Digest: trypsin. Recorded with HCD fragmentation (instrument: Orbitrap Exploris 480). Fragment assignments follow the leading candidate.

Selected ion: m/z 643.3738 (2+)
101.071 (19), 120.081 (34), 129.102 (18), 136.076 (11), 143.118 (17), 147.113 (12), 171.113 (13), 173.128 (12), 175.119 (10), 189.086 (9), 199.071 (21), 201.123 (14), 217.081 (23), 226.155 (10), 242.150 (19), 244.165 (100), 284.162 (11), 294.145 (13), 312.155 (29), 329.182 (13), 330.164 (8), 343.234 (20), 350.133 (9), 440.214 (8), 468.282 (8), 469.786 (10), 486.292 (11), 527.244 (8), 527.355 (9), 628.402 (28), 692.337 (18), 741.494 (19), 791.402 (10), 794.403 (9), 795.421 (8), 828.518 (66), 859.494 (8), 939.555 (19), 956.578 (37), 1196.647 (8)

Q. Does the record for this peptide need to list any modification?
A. No, none to report.

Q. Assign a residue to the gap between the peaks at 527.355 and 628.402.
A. Difference 101.047, in line with threonine (T) (residue mass 101.048).

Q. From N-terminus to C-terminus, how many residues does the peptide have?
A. Length: 12 residues.

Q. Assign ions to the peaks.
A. y2 244.165; y8 828.518; y9 956.578; b3-H2O 312.155; y6 628.402; b2 217.081; b2-H2O 199.071; y3 343.234; int. IQ 242.150; y9-NH3 939.555; imm. Q 101.071; y1-H2O 129.102; int. SI 201.123; int. SIQ 329.182; y1 147.113; int. SI-CO 173.128; y9-H2O++ 469.786; y2-H2O 226.155; y5 527.355; a2 189.086; b5-H2O 527.244; b4-H2O 440.214; b3 330.164

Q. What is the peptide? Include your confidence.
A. ESIQSLTALVPK
Probability: 0.99
Not ruled out: nothing close